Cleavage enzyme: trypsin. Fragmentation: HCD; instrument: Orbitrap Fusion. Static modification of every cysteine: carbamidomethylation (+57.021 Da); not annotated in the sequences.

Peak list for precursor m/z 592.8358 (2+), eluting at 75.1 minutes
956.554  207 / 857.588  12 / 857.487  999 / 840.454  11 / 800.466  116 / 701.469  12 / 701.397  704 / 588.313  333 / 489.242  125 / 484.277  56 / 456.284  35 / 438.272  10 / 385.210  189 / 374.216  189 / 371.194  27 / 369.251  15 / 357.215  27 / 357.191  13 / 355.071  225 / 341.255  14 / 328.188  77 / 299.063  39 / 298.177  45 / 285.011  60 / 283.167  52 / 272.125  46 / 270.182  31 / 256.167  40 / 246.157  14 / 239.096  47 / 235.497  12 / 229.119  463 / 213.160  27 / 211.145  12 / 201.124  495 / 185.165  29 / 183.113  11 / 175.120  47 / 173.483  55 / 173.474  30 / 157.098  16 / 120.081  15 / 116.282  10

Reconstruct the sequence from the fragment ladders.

The 2+ precursor ion, m/z 592.8358, has neutral mass 1183.657 Da.

The y ions, taken from the C-terminus, build up from water plus a proton (19.018):
y1 175.120: +156.102 = R
y2 246.157: +71.037 = A
y3 374.216: +128.059 = Q
y4 489.242: +115.026 = D
y5 588.313: +99.071 = V
y6 701.397: +113.084 = L/I
y7 800.466: +99.069 = V
y8 857.487: +57.021 = G
y9 956.554: +99.067 = V
The whole peptide (MH+) lies 228.11 above the last y ion, matching possibly D + L/I, or E + V, or M + P

b ladder as read from the N-terminus, with a proton (1.007) as the base:
b2 229.119: +228.112 = possibly D + L/I, or E + V, or M + P
b3 328.188: +99.069 = V
b4 385.210: +57.022 = G
b5 484.277: +99.067 = V

That gives <gap 228.112>VGVLVDQAR; these steps do not settle the rest. L is written for L/I.

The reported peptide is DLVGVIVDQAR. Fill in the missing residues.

Gap 228.112 -> DL (228.111)
Calculated mass 1183.656 Da; observed 1183.657 Da.

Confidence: 99%
Assignments: [(157.10, "internal-VG"), (175.12, "y1"), (185.17, "internal-LV-CO"), (201.12, "a2"), (213.16, "internal-LV"), (229.12, "b2"), (246.16, "y2"), (256.17, "internal-VGV"), (270.18, "internal-LVG"), (328.19, "b3"), (357.19, "y3-NH3"), (357.22, "a4"), (369.25, "internal-LVGV"), (374.22, "y3"), (385.21, "b4"), (456.28, "a5"), (484.28, "b5"), (489.24, "y4"), (588.31, "y5"), (701.40, "y6"), (800.47, "y7"), (840.45, "y8-NH3"), (857.49, "y8"), (956.55, "y9")]